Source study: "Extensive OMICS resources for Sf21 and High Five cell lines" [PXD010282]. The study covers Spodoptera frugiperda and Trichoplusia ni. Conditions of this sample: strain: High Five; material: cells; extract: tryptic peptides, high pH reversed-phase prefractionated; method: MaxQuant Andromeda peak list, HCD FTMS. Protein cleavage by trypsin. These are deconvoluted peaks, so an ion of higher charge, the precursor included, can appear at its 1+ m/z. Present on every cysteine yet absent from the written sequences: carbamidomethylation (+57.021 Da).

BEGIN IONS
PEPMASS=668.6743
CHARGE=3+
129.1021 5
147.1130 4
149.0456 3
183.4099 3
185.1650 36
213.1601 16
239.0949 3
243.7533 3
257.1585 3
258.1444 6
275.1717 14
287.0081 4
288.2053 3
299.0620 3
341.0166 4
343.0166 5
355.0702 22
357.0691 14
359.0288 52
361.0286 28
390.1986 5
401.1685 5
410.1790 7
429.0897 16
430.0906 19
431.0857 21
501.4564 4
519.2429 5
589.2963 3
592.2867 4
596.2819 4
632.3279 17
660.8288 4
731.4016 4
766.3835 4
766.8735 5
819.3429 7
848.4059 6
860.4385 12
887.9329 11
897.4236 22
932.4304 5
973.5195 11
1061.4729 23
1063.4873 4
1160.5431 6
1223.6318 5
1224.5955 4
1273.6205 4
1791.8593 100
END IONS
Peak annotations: 147.1130 = y(1) | 275.1717 = y(2) | 390.1986 = y(3) | 519.2429 = y(4) | 632.3279 = y(5) | 731.4016 = y(6) | 860.4385 = y(7) | 973.5195 = y(8) | 1223.6318 = y(10) | 766.3835 = y(13)(2+) | 1791.8593 = y(15) | 213.1601 = b(2) | 1273.6205 = b(11) | 129.1021 = y(1)-H2O | 258.1444 = y(2)-NH3 | 185.1650 = a(2)
Candidate: LVPYGNHSYIEVLEDQK
Probability: 0.99
Other candidates: none in contention
Modified residues: none; Molecular formula: C91H138N22O29; Mass error: +0.5 ppm; Share of listed intensity explained: 43%; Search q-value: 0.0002; Measured neutral mass: 2003.001 Da